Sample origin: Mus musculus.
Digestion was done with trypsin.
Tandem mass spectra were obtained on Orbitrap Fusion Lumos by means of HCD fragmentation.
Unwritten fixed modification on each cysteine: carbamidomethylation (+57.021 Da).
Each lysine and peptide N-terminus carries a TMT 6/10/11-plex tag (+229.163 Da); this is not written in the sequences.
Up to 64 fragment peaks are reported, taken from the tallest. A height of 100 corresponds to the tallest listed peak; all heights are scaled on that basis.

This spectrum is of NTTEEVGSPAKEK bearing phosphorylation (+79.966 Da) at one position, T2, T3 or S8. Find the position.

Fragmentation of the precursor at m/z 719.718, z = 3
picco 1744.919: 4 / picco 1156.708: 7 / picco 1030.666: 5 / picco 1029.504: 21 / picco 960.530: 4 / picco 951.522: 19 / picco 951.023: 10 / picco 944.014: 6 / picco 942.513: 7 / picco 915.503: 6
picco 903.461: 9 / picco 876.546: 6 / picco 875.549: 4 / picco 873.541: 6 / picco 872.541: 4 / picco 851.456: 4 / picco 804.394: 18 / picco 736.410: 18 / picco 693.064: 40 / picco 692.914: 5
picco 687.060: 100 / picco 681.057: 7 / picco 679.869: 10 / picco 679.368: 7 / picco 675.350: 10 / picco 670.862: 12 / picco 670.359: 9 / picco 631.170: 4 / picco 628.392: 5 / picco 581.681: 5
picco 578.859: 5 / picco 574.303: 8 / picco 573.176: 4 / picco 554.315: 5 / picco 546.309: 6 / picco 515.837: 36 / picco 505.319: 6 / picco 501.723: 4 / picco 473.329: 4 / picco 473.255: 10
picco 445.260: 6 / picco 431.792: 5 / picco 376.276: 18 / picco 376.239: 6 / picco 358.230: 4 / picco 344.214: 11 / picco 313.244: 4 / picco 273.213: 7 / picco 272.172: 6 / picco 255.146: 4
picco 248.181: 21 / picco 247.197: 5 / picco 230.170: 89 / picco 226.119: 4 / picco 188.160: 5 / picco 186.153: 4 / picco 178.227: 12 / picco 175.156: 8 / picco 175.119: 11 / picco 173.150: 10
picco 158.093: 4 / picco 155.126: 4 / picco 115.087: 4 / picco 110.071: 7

The peptide is NTTEEVGS(ph)PAKEK, with the modification on S8. Evidence: b4 at 675.350, b5 at 804.394 and b6 at 903.461. Fits S8. Does not fit T3. Ion(s) b4 at 675.350, b5 at 804.394 and b6 at 903.461: match for S8, no match for T2.

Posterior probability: 99%
Annotation:
precursor-H3PO4³⁺ 687.060
tag ion 230.170
y5²⁺ 515.837
b8-H3PO4 1029.504
y1 376.276
b5 804.394
b1 344.214
b4 675.350
b6 903.461
y7-H3PO4 1156.708
y2 505.319
b3 546.309
b2 445.260
y9-H3PO4²⁺ 692.914
y7-H3PO4²⁺ 578.859
y3²⁺ 431.792
y8-H3PO4²⁺ 628.392
y5 1030.666